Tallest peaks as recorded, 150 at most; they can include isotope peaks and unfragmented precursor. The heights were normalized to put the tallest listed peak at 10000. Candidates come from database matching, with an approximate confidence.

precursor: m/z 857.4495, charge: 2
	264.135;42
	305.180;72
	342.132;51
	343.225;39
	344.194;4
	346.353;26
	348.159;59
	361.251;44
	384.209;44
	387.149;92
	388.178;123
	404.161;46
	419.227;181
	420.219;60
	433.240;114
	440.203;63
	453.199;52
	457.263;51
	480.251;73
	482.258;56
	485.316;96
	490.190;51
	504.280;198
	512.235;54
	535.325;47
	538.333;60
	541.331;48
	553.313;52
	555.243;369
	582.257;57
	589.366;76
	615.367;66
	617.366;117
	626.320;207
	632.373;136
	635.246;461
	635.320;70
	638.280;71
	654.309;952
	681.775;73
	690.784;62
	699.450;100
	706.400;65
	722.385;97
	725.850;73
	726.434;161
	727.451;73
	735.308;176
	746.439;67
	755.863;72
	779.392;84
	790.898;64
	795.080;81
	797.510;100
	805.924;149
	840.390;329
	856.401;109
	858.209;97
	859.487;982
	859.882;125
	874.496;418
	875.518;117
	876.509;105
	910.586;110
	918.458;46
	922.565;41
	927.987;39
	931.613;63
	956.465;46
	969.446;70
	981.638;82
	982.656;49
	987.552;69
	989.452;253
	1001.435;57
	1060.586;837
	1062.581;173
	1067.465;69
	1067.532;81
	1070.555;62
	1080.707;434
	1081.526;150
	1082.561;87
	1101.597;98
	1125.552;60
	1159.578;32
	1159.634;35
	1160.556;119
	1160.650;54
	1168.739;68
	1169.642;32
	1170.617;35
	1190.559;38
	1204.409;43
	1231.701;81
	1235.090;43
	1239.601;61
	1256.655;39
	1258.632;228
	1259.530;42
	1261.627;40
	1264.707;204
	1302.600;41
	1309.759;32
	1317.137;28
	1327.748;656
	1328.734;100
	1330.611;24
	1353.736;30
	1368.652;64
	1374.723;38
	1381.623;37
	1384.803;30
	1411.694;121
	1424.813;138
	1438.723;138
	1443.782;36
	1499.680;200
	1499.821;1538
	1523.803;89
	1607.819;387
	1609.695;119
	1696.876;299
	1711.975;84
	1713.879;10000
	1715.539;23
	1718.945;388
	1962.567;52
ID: VGDDPAVWQLK(+86.04)NSAK - 0.35; else other - 0.65
Precursor neutral mass: 1712.884 Da
Assignments: 1713.879: p, 654.309: b7, 1060.586: y8, 1327.748: y11, 874.496: y7, 555.243: b6, 840.390: b8, 626.320: a7, 419.227: y4, 1081.526: b10, 387.149: b4, 779.392: y13^2, 305.180: y3, 746.439: y6, 1159.634: y9

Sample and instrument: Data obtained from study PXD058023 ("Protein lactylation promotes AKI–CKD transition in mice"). Sample organism: Mus musculus. Sample conditions: material: kidney. Digestion: trypsin. Note that the instrument was timsTOF Pro. Peaks come from MaxQuant's processed lists, in which most multiply charged fragments are given as 1+.